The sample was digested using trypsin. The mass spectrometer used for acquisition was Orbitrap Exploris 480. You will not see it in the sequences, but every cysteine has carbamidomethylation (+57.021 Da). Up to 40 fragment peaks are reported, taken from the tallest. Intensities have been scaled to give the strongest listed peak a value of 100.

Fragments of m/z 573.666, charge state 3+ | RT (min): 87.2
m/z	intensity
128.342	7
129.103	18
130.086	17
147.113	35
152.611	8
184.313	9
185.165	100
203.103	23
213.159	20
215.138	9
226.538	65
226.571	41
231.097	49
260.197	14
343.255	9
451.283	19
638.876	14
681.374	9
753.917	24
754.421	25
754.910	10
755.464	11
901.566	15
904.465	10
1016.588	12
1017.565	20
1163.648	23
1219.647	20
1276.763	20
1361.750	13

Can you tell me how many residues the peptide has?
Residue count: 15.

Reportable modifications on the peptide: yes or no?
No, there is none to report.

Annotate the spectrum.
147.113	y1
260.197	y2
901.566	y8
451.283	y8(2+)
1016.588	y9
1163.648	y10
638.876	y11(2+)
753.917	y13(2+)
213.159	b2
129.103	y1-18
130.086	y1-17
185.165	a2
203.103	int(TE-28)
215.138	int(IT)
231.097	int(TE)
754.421	y13(2+) iso1

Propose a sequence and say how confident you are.
VITELFDFRPGAIIK, 0.99

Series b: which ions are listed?
b2.

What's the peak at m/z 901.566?
The peak at m/z 901.566 belongs to y8, i.e. the last 8 residues (FRPGAIIK), charge 1+.